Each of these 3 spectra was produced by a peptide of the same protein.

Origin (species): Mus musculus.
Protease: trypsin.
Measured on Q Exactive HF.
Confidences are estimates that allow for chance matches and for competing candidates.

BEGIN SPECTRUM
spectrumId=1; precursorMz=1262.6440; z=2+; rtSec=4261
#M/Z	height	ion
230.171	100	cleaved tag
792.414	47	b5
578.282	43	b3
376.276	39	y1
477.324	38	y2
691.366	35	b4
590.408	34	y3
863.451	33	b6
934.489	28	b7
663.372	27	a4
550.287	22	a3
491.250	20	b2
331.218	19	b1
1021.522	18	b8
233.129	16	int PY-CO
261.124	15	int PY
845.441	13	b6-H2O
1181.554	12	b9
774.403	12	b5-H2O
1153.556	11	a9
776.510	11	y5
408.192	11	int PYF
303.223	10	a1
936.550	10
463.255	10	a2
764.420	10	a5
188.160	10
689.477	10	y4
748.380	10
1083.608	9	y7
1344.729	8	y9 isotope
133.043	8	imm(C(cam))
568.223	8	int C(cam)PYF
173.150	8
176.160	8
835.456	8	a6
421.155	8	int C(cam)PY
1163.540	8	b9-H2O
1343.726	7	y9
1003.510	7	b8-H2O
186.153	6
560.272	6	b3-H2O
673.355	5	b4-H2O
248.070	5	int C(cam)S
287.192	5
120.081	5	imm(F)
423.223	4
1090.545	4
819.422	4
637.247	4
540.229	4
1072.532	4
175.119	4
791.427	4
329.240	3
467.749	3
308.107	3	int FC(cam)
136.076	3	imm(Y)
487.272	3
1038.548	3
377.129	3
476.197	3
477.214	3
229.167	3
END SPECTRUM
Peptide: (tmt)-TC(cam)SLTAASC(cam)PYFC(cam)SVLTK(tmt) - 99%

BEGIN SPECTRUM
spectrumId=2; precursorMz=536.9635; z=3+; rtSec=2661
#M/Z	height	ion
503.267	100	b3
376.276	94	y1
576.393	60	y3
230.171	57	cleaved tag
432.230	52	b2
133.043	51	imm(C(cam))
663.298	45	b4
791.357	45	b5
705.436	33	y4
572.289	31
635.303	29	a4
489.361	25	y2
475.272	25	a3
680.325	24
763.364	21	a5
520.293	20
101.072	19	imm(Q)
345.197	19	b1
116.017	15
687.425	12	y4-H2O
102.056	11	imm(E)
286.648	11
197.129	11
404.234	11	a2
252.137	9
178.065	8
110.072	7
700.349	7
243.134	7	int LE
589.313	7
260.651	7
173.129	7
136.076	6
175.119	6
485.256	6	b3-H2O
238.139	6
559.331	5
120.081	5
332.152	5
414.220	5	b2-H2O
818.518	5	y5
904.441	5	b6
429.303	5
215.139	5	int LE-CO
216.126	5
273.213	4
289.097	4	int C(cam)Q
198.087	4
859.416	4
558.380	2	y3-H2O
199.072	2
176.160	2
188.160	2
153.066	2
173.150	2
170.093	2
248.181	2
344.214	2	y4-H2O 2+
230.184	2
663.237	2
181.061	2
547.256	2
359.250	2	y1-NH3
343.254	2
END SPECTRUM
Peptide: (tmt)-DSAC(cam)QLESLK(tmt) - 99%

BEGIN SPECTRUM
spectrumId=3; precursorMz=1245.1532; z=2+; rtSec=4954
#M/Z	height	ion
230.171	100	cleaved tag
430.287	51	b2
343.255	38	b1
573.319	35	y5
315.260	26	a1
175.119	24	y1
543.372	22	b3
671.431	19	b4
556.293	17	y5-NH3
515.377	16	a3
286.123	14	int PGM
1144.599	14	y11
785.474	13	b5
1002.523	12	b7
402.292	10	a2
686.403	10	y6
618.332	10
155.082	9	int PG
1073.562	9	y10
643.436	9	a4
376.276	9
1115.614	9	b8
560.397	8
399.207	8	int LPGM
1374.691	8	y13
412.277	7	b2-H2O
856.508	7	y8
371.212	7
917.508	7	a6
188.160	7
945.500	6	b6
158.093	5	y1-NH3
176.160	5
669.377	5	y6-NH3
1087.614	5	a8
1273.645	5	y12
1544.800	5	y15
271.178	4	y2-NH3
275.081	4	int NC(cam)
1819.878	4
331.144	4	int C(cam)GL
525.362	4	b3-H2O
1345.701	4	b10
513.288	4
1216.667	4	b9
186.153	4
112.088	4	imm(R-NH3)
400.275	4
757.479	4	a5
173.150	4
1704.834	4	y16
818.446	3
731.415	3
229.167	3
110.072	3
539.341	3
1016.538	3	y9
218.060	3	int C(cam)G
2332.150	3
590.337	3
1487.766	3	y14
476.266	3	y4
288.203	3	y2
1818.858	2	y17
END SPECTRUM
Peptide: (tmt)-LSLQNC(cam)GLTEAGC(cam)GILPGMLR - 99%

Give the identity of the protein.
Ribonuclease inhibitor (Rnh1, Q91VI7).

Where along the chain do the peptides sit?
LSLQNCGLTEAGCGILPGMLR (85-105), DSACQLESLK (191-200), TCSLTAASCPYFCSVLTK (317-334).

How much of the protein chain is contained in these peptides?
Out of 456 residues, 49; that is 11%.